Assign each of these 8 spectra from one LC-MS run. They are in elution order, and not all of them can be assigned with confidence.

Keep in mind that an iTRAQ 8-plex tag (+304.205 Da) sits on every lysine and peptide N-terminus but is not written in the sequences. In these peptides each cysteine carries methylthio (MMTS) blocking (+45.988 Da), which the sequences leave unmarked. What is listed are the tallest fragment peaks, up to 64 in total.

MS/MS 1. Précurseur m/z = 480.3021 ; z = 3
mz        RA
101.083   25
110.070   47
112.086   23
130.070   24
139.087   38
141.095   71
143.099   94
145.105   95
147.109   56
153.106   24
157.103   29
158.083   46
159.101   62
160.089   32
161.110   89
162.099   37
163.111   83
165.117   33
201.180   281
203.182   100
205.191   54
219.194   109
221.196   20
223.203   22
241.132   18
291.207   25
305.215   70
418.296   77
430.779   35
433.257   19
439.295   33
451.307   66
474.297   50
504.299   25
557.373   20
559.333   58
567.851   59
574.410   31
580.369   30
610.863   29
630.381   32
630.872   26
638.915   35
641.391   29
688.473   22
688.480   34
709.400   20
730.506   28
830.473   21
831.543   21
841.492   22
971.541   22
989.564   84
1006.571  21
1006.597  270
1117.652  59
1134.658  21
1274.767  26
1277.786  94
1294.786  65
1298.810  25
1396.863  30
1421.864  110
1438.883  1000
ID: no peptide assigned
Precursor neutral mass: 1437.884 Da

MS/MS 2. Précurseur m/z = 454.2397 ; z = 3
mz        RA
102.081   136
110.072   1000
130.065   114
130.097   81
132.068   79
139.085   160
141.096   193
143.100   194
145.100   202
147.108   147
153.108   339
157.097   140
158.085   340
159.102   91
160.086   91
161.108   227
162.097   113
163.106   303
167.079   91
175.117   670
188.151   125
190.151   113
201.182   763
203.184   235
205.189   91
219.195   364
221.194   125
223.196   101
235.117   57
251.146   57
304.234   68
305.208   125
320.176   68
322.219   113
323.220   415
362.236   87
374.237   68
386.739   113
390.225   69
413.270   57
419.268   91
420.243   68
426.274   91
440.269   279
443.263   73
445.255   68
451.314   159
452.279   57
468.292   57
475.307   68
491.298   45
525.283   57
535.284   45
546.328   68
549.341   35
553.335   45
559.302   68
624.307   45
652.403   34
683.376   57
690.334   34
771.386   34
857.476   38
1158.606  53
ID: unassigned
Precursor neutral mass: 1359.697 Da

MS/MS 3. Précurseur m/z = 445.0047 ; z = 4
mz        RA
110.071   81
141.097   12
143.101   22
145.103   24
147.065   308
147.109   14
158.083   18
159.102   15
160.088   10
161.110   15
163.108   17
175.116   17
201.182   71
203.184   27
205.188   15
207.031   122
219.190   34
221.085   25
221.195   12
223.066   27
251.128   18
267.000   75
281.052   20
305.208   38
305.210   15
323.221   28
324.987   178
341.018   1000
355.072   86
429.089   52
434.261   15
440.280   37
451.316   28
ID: unidentified
Precursor neutral mass: 1775.990 Da

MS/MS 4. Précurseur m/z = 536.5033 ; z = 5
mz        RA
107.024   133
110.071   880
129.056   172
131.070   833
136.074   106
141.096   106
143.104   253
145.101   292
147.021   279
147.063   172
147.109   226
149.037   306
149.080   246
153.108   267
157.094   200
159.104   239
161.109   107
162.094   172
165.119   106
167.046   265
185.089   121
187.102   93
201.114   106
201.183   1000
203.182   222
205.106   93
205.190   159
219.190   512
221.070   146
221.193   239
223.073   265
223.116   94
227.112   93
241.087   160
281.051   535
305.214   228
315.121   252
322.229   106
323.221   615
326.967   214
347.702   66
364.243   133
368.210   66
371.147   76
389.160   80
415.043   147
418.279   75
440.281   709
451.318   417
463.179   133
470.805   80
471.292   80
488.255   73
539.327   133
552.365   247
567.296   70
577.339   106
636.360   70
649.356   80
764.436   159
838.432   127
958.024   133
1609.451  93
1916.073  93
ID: no reliable match
Precursor neutral mass: 2677.480 Da

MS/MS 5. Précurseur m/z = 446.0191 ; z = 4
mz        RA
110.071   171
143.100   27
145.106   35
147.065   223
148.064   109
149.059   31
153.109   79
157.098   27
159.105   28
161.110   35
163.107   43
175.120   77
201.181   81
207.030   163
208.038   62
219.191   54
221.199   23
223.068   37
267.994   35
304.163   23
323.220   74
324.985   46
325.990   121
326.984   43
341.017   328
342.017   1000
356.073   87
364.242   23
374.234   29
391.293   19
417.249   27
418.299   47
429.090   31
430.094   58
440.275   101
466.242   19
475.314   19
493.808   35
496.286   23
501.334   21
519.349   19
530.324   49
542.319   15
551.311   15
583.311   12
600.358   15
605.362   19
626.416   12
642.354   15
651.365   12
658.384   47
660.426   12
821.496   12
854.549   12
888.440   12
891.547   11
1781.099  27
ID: not identified
Precursor neutral mass: 1780.047 Da

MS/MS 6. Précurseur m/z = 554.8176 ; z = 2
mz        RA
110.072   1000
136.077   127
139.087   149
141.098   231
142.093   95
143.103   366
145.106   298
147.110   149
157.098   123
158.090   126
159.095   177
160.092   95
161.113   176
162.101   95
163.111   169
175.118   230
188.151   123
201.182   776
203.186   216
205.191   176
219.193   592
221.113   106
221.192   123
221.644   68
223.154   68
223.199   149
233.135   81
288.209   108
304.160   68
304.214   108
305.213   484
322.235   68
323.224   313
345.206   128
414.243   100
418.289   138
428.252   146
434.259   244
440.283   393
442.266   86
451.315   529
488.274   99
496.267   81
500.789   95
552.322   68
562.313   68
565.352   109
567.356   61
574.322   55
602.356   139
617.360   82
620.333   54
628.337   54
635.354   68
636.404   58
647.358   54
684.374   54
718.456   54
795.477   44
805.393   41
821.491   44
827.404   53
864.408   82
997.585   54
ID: none found
Precursor neutral mass: 1107.621 Da

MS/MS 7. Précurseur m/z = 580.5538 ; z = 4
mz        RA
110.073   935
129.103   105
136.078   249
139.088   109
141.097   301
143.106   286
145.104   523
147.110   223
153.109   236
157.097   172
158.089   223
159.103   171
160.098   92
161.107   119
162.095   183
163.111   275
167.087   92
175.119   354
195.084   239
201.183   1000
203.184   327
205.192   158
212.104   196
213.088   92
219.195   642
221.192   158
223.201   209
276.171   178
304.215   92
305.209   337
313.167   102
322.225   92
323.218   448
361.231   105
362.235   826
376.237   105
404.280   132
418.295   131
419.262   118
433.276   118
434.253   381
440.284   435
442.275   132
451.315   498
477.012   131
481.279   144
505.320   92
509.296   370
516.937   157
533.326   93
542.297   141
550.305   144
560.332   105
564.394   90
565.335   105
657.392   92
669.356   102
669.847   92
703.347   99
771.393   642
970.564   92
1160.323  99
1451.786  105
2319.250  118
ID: unknown
Precursor neutral mass: 2318.186 Da

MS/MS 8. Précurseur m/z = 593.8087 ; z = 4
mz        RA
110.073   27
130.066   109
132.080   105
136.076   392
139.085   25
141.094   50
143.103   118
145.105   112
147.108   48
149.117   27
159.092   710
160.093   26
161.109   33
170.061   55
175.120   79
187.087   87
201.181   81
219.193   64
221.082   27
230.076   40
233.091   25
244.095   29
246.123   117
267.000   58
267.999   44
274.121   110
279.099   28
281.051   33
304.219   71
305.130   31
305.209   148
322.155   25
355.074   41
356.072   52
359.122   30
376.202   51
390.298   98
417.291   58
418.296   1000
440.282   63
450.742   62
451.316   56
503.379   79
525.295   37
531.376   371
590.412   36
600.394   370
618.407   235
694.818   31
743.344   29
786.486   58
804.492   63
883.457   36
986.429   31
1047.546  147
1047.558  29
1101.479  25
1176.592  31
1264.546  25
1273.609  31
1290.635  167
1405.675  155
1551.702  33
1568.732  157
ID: unassigned
Precursor neutral mass: 2371.206 Da

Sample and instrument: Organism(s): Homo sapiens. The protease used was trypsin. Source instrument: TripleTOF 5600.